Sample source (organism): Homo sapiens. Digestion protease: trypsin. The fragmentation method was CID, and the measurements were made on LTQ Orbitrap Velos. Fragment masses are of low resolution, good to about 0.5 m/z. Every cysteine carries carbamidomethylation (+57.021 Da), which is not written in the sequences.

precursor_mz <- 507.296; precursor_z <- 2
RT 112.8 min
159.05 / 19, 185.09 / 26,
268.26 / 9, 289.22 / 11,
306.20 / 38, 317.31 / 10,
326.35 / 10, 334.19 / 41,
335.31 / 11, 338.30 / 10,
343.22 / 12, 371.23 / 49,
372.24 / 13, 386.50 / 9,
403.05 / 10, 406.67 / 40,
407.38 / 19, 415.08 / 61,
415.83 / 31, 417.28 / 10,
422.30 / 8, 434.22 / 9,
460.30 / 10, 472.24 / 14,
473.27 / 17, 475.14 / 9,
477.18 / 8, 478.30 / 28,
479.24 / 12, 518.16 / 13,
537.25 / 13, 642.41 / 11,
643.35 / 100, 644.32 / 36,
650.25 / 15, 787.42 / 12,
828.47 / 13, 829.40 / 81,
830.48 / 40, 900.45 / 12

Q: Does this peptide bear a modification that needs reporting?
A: Yes, it is modified: a heavy SILAC label on R8.

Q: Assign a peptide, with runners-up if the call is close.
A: LAWFPLTR[Label:13C(6)15N(4)]
Probability correct: 0.99
Close rivals: none

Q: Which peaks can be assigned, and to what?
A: immonium W (159.05), y1 or b2 (185.09), a3 (343.22), b3 (371.23), b3 13C (372.24), y6++ (415.08), y4-H2O (478.30), b4 (518.16), y5 (643.35), y5 13C (644.32), y6 (829.40), y6 13C (830.48), y7 (900.45)

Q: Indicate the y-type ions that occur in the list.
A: y5, y6 and y7.

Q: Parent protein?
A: Dysferlin (DYSF, O75923), residues 1255 to 1262.

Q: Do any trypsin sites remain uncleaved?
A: None were missed.

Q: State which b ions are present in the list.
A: b3 and b4.